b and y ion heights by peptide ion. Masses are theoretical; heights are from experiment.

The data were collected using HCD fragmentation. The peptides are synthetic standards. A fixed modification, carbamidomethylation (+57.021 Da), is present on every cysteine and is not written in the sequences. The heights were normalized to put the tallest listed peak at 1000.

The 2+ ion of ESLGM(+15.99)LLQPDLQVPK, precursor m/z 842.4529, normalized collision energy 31
peak 147.113 I=67 [y1]
peak 217.082 I=51 [b2]
peak 244.166 I=640 [y2]
peak 330.166 I=7 [b3]
peak 343.234 I=137 [y3]
peak 471.293 I=47 [y4]
peak 534.223 I=80 [b5]
peak 584.377 I=128 [y5]
peak 647.307 I=91 [b6]
peak 649.363 I=7 [y11²⁺]
peak 699.404 I=38 [y6]
peak 760.391 I=63 [b7]
peak 796.456 I=1000 [y7]
peak 888.450 I=76 [b8]
peak 924.515 I=234 [y8]
peak 1037.599 I=318 [y9]
peak 1100.529 I=7 [b10]
peak 1150.683 I=186 [y10]
peak 1297.718 I=25 [y11]
peak 1341.672 I=12 [b12]
peak 1354.740 I=62 [y12]
peak 1440.740 I=8 [b13]

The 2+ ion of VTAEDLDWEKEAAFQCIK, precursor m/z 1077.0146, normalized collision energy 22
peak 147.113 I=154 [y1]
peak 201.123 I=82 [b2]
peak 260.197 I=194 [y2]
peak 401.203 I=107 [b4]
peak 420.228 I=513 [y3]
peak 516.230 I=306 [b5]
peak 548.286 I=410 [y4]
peak 629.314 I=177 [b6]
peak 695.354 I=449 [y5]
peak 744.341 I=592 [b7]
peak 766.392 I=416 [y6]
peak 819.403 I=677 [y13²⁺]
peak 837.429 I=496 [y7]
peak 867.404 I=158 [b15²⁺]
peak 876.917 I=503 [y14²⁺]
peak 930.420 I=252 [b8]
peak 941.438 I=245 [y15²⁺]
peak 947.420 I=202 [b16²⁺]
peak 966.471 I=490 [y8]
peak 976.957 I=543 [y16²⁺]
peak 1003.962 I=124 [b17²⁺]
peak 1027.480 I=239 [y17²⁺]
peak 1059.463 I=1000 [b9]
peak 1094.566 I=742 [y9]
peak 1187.558 I=132 [b10]
peak 1223.609 I=387 [y10]
peak 1316.600 I=238 [b11]
peak 1387.638 I=322 [b12]
peak 1409.688 I=735 [y11]
peak 1458.675 I=335 [b13]
peak 1524.715 I=390 [y12]
peak 1605.743 I=180 [b14]
peak 1637.799 I=183 [y13]
peak 1733.802 I=111 [b15]
peak 1752.826 I=114 [y14]
peak 1893.832 I=85 [b16]

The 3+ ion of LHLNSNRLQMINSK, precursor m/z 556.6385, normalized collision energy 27
peak 147.113 I=38 [y1]
peak 234.145 I=36 [y2]
peak 251.150 I=417 [b2]
peak 348.188 I=38 [y3]
peak 364.234 I=79 [b3]
peak 418.230 I=10 [b7²⁺]
peak 461.272 I=13 [y4]
peak 474.772 I=4 [b8²⁺]
peak 478.277 I=5 [b4]
peak 495.282 I=4 [y8²⁺]
peak 538.802 I=31 [b9²⁺]
peak 552.303 I=14 [y9²⁺]
peak 592.312 I=19 [y5]
peak 595.819 I=45 [y10²⁺]
peak 604.322 I=55 [b10²⁺]
peak 652.841 I=292 [y11²⁺]
peak 660.864 I=27 [b11²⁺]
peak 709.383 I=1000 [y12²⁺]
peak 717.885 I=31 [b12²⁺]
peak 720.371 I=10 [y6]
peak 761.401 I=19 [b13²⁺]
peak 777.912 I=50 [y13²⁺]
peak 833.455 I=5 [y7]

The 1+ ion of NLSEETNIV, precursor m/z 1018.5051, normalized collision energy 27
peak 228.134 I=191 [b2]
peak 573.251 I=241 [b5]
peak 674.299 I=426 [b6]
peak 788.342 I=401 [b7]
peak 901.426 I=1000 [b8]

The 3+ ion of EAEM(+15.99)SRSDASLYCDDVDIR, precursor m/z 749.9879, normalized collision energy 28
peak 175.119 I=175 [y1]
peak 201.087 I=43 [b2]
peak 288.203 I=529 [y2]
peak 403.230 I=69 [y3]
peak 446.695 I=167 [y7²⁺]
peak 497.201 I=66 [b9²⁺]
peak 502.298 I=93 [y4]
peak 528.227 I=263 [y8²⁺]
peak 540.717 I=92 [b10²⁺]
peak 617.325 I=154 [y5]
peak 732.352 I=925 [y6]
peak 892.383 I=1000 [y7]
peak 1055.446 I=752 [y8]
peak 1080.426 I=247 [b10]
peak 1193.510 I=278 [b11]

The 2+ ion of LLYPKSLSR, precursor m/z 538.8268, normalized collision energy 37
peak 175.119 I=1000 [y1]
peak 227.175 I=271 [b2]
peak 262.151 I=77 [y2]
peak 295.685 I=61 [y5²⁺]
peak 344.211 I=311 [y6²⁺]
peak 375.235 I=117 [y3]
peak 425.743 I=92 [y7²⁺]
peak 462.267 I=220 [y4]
peak 590.362 I=214 [y5]
peak 687.415 I=951 [y6]
peak 850.478 I=264 [y7]
peak 963.562 I=54 [y8]